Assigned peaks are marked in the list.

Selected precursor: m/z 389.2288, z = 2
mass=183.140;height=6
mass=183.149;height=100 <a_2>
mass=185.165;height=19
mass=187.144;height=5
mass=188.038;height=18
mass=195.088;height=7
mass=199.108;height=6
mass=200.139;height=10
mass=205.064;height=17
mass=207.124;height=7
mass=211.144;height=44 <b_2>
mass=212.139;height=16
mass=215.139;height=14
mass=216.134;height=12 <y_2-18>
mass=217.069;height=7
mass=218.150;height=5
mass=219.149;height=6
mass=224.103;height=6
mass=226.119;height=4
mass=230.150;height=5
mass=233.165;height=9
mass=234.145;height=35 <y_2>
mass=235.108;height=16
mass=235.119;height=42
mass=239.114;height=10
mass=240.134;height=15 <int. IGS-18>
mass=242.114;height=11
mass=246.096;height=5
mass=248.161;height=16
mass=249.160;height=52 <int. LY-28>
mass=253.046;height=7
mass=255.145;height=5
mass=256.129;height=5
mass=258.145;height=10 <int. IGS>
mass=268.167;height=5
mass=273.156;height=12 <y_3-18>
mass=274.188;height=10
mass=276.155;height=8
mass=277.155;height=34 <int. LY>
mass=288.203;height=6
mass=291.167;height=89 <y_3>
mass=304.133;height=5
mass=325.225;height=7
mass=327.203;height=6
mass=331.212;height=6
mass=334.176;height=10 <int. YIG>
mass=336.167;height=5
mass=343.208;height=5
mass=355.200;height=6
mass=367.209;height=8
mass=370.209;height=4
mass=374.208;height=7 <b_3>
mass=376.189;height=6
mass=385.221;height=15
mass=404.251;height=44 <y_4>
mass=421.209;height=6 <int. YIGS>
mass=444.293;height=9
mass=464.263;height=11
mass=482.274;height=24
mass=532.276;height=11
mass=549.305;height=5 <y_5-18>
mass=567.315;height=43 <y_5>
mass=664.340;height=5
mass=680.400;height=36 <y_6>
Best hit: PLYIGSK - 0.98
Mods: none; Chemical formula: C37H60N8O10; Share of listed intensity explained: 56%; Backbone bonds with an ion: 5 of 6; Protein's organism: Chlorobaculum tepidum; Precursor neutral mass: 776.443 Da

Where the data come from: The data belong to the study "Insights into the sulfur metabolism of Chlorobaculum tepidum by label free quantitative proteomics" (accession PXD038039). The biological source of the sample is Chlorobaculum tepidum TLS. Conditions of this sample: material: whole cell lysate; time: 40 hours post incubation. Cleavage enzyme: trypsin. The data were collected using HCD fragmentation.